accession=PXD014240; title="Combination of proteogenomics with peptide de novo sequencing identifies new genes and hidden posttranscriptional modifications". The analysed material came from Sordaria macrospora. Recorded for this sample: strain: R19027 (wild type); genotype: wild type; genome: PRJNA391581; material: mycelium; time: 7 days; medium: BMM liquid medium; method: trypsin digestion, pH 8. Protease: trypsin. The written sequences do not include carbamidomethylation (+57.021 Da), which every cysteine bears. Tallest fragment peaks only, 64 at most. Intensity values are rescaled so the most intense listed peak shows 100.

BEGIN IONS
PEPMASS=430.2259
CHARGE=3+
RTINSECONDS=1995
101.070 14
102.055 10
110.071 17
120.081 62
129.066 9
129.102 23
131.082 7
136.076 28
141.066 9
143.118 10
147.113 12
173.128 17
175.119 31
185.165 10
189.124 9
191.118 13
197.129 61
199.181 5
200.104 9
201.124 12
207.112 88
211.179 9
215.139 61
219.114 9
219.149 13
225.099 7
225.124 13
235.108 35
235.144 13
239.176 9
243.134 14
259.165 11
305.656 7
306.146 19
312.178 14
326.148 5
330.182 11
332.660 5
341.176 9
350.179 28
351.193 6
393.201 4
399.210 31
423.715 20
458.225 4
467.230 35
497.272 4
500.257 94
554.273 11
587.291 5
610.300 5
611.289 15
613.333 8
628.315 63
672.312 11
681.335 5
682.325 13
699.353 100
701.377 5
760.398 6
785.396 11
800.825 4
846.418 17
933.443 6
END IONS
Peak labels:
175.119 y1 +R
312.178 y2 +H
399.210 y3 +S
500.257 y4 +T
628.315 y5 +Q
699.353 y6 +A
350.179 y6++
846.418 y7 +F
423.715 y7++
467.230 y8++ +S
243.134 b2 +EL
610.300 y5-H2O
611.289 y5-NH3
305.656 y5-H2O++
306.146 y5-NH3++
681.335 y6-H2O
682.325 y6-NH3
341.176 y6-H2O++
458.225 y8-H2O++
225.124 b2-H2O
102.055 a1
215.139 a2
173.128 int(LS-CO)
191.118 int(FA-CO)
200.104 int(AQ)
201.124 int(LS)
207.112 int(SF-CO)
219.114 int(FA)
225.099 int(SH)
235.108 int(SF)
326.148 int(TSH)
101.070 imm(Q)
110.071 imm(H)
120.081 imm(F)
Top candidate: ELLSFAQTSHR
Reliability: confident
Formula: C56H89N17O18 | Mass error: -1.0 ppm | Cleavages seen: 9 of 10 | Protein match: F-box domain-containing protein (SMACR_07721, A0A8S8ZHK1) | Neutral mass: 1287.656 Da